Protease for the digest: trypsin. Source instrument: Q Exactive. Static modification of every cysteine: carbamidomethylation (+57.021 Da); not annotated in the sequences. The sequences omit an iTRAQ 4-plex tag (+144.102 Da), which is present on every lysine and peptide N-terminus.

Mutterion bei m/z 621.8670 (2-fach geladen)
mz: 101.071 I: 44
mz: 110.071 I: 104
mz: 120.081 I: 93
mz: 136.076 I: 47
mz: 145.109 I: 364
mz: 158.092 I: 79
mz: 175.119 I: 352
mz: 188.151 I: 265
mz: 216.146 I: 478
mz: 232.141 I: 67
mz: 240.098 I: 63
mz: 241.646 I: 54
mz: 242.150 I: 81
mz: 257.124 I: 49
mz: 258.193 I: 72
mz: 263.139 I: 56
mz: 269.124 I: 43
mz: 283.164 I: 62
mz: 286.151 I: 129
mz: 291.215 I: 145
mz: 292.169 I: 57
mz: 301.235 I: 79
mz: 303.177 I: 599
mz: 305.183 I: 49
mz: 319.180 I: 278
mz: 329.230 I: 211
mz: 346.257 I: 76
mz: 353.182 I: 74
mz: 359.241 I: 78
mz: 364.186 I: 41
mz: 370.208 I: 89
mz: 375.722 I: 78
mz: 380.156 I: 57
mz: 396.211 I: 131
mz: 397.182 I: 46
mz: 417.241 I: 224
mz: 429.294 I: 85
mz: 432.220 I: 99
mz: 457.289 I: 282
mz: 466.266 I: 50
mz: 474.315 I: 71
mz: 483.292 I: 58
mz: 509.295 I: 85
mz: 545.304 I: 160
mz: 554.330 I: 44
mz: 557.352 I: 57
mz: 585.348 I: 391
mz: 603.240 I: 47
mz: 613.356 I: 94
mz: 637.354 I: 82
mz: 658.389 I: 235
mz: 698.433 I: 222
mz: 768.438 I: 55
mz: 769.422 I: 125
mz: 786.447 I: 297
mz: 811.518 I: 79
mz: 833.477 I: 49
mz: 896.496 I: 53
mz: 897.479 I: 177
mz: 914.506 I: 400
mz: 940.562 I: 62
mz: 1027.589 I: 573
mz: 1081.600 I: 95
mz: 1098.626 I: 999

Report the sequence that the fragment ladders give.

The neutral mass of the precursor (m/z 621.8670, 2+) is 1241.719 Da.

Starting from water plus a proton (19.018), the y series reads from the C-terminus:
y1 175.119: +156.101 = R
y2 303.177: +128.058 = Q
y3 432.220: +129.043 = E
y4 545.304: +113.084 = L/I
y5 658.389: +113.085 = L/I
y6 786.447: +128.058 = Q
y7 914.506: +128.059 = Q
y8 1027.589: +113.083 = L/I
Last y ion to MH+: 215.14 = A with the terminal +144.10

Beginning at a proton (1.007), read the b ions from the N-terminus:
b1 216.146: +215.139 = A with the terminal +144.10
b2 329.230: +113.084 = L/I
b3 457.289: +128.059 = Q
b4 585.348: +128.059 = Q
b5 698.433: +113.085 = L/I
b6 811.518: +113.085 = L/I
b7 940.562: +129.044 = E
Gap between the last b ion and the whole peptide (MH+, less water): 284.15 = possibly Q + R (order not shown)

Answer: the peptide is ALQQLLEQR, with calculated mass 1241.721 Da. The mass differences alone cannot distinguish L from I.

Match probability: 0.99
Fragment annotation:
101.071 immonium Q
145.109 tag ion
158.092 y1-NH3
175.119 y1
188.151 a1
216.146 b1
242.150 int(LQ)
257.124 int(QQ)
286.151 y2-NH3
301.235 a2
303.177 y2
329.230 b2
370.208 int(LQQ)
429.294 a3
432.220 y3
457.289 b3
483.292 int(LQQL)
545.304 y4
557.352 a4
585.348 b4
613.356 parent-NH3^2
658.389 y5
698.433 b5
768.438 y6-H2O
769.422 y6-NH3
786.447 y6
811.518 b6
896.496 y7-H2O
897.479 y7-NH3
914.506 y7
940.562 b7
1027.589 y8